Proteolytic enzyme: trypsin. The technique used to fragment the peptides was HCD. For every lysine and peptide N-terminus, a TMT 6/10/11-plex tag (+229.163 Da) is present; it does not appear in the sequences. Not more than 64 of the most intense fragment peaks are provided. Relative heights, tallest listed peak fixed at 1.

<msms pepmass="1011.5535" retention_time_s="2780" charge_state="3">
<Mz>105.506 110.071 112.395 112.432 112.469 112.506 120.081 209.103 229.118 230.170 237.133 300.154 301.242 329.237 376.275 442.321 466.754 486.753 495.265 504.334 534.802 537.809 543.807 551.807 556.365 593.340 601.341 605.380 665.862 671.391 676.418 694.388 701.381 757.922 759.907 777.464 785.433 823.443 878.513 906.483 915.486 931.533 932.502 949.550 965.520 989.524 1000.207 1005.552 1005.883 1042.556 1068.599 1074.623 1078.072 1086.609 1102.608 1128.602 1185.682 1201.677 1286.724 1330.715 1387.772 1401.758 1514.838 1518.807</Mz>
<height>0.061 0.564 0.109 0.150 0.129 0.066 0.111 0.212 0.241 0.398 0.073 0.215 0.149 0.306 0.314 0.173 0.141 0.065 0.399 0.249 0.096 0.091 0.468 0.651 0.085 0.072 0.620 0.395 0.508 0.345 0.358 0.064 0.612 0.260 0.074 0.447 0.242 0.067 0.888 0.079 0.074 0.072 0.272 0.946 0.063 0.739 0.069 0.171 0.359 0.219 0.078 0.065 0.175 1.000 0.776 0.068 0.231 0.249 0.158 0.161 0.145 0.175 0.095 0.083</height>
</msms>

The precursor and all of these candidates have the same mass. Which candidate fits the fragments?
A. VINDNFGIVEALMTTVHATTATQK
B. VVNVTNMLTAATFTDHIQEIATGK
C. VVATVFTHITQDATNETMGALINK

A (VINDNFGIVEALMTTVHATTATQK).

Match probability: 90%
Peaks accounted for: {"Imm-H": 110.071, "Imm-F": 120.081, "HA internal": 209.103, "VE internal": 229.118, "whole tag": 230.170, "VH internal": 237.133, "VEA internal": 300.154, "a1": 301.242, "b1": 329.237, "y1": 376.275, "b2": 442.321, "y2": 504.334, "y8-H2O++": 534.802, "y8++": 543.807, "b3": 556.365, "y9++": 593.340, "y3": 605.380, "b4": 671.391, "y4": 676.418, "y11++": 694.388, "y12++": 759.907, "y5": 777.464, "b5": 785.433, "y6": 878.513, "y7-H2O": 931.533, "b6": 932.502, "y7": 949.550, "b7": 989.524, "parent-H2O+++": 1005.552, "parent-NH3+++": 1005.883, "b17++": 1042.556, "y8-H2O": 1068.599, "b18++": 1078.072, "y8": 1086.609, "b8": 1102.608, "b19++": 1128.602, "y9": 1185.682, "b9": 1201.677, "y10": 1286.724, "b10": 1330.715, "y11": 1387.772, "b11": 1401.758, "b12": 1514.838, "y12": 1518.807}